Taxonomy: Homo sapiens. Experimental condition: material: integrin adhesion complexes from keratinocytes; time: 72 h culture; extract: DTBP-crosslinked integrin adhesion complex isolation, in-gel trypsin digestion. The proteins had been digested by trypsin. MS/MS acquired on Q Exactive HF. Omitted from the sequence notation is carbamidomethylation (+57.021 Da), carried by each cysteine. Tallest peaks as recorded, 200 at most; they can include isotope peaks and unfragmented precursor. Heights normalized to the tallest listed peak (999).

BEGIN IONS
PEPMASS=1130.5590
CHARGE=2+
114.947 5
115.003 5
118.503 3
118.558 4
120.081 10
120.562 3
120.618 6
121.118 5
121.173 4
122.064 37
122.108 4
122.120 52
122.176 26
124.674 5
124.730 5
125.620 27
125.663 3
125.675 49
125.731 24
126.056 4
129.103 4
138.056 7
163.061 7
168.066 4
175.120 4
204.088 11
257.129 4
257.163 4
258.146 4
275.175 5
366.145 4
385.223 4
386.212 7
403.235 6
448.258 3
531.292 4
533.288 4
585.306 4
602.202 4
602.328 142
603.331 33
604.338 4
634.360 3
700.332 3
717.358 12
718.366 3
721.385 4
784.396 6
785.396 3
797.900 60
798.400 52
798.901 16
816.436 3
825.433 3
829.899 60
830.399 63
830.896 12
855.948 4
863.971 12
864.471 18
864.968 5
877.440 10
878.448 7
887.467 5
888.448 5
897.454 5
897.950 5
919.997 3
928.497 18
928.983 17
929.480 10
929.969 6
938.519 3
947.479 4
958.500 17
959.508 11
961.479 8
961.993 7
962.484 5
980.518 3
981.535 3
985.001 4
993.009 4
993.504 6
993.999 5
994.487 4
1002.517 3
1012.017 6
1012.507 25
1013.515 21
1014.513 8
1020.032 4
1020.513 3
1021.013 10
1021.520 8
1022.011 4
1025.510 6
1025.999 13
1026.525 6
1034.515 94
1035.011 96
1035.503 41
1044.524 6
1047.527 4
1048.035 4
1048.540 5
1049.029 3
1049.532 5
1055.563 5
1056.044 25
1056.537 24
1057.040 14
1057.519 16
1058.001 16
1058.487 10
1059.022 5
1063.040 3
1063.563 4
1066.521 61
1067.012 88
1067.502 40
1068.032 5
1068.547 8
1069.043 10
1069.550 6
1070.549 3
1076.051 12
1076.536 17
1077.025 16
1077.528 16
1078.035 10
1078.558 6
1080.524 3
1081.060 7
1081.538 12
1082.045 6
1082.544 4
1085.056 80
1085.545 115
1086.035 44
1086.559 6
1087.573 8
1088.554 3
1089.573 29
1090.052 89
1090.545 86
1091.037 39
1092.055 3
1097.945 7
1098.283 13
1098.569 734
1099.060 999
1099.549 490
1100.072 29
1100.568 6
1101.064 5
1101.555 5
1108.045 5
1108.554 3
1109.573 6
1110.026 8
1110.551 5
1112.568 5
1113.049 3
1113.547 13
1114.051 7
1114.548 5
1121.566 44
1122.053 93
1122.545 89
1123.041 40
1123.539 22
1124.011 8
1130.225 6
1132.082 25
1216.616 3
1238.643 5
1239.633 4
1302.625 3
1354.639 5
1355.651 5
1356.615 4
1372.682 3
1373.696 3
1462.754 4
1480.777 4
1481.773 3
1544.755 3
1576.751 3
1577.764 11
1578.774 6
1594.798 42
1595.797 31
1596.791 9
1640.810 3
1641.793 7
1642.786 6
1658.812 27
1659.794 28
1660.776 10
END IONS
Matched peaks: y1-H2O 129.103, y2-H2O 257.163, y2-NH3 258.146, y2 275.175, y3-H2O 385.223, y3-NH3 386.212, y3 403.235, y4 531.292, y5-NH3 585.306, y5 602.328, y5 isotope 603.331, y5 2nd isotope 604.338, y6-NH3 700.332, y6 717.358, y6 isotope 718.366, y7 816.436, b14++ 829.899, b14++ isotope 830.399, b14++ 2nd isotope 830.896, y15++ 863.971, y15++ isotope 864.471, y15++ 2nd isotope 864.968, y8 887.467, b7 888.448, y16-NH3++ 919.997, y16++ 928.497, y9 958.500, y9 isotope 959.508, y17++ 993.009, y17++ isotope 993.504, y17++ 2nd isotope 993.999, b8 1044.524, b18++ 1057.519, precursor-CH4SO++ 1098.569, b9-CH4SO 1109.573, precursor-H2O++ 1121.566, precursor-NH3++ 1122.053, precursor-NH3++ isotope 1122.545, precursor-NH3++ 2nd isotope 1123.041, precursor-NH3++ 3rd isotope 1123.539, b10 1302.625, b11-NH3 1356.615, y12 1372.682, y12 isotope 1373.696, b14-CH4SO 1594.798, b14-CH4SO isotope 1595.797, b14-CH4SO 2nd isotope 1596.791, b14-H2O 1640.810, b14-NH3 1641.793, b14-NH3 isotope 1642.786, b14 1658.812
Match: M[Oxidation]QEEVVRREEAAVDAQQQK (confidence 90%)
Molecular formula: C91H154N30O35S; Theoretical neutral mass: 2259.0914 Da; Precursor mass error: +5.3 ppm; Bond coverage: 14 of 18; Protein match: Plectin (PLEC, Q15149); Taxon: Homo sapiens; Neutral mass: 2259.103 Da; Residues the ladder does not order: M1-Q2, V5-R7